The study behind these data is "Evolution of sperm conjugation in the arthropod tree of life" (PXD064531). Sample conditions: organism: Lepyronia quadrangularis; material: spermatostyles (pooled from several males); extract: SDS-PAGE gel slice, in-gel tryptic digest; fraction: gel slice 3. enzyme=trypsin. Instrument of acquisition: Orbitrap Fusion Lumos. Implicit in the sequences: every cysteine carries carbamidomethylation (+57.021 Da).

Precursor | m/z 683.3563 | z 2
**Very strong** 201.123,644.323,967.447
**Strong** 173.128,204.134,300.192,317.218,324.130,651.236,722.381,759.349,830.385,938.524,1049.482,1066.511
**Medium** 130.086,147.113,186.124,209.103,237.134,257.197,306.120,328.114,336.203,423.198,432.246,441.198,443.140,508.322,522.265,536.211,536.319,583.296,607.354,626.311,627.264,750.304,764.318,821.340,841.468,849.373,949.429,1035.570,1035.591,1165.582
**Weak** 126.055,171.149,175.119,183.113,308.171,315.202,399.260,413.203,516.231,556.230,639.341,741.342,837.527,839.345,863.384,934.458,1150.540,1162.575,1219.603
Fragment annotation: 967.447 is y9 | 644.323 is y6 | 201.123 is b2 | 830.385 is y8 | 300.192 is b3 | 173.128 is a2 | 1066.511 is y10 | 204.134 is y2 | 1049.482 is b10 | 722.381 is b7 | 324.130 is internal HAD | 317.218 is y3 | 759.349 is y7 | 328.114 is internal DPD | 536.319 is b5 | 432.246 is y4 | 423.198 is internal VHAD | 147.113 is y1 | 1165.582 is y11 | 237.134 is internal VH | 209.103 is internal HA | 607.354 is b6 | 508.322 is a5 | 583.296 is y11²⁺ | 626.311 is y6-H2O | 186.124 is y2-H2O | 441.198 is internal PDDL | 130.086 is y1-NH3 | 336.203 is internal VVH | 949.429 is y9-H2O | 443.140 is internal DPDD | 399.260 is b4 | 1219.603 is b12 | 183.113 is b2-H2O | 308.171 is internal VHA | 1162.575 is b11 | 741.342 is y7-H2O | 934.458 is b9
Putative peptide: TVVVHADPDDLGK (0.99)
Modifications: none
Chemical formula: C59H96N16O21
Calculated monoisotopic mass: 1364.6936 Da
Error: +3.3 ppm
Share of listed intensity explained: 81%
Backbone bonds with an ion: 10 of 12
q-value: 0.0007
Source protein: Superoxide dismutase copper/zinc binding domain-containing protein (g.35013, A0A1B6FBH4)
Position in protein: 80-92
Precursor neutral mass: 1364.698 Da
Stretches of unproven order: T1-V2, P8-D9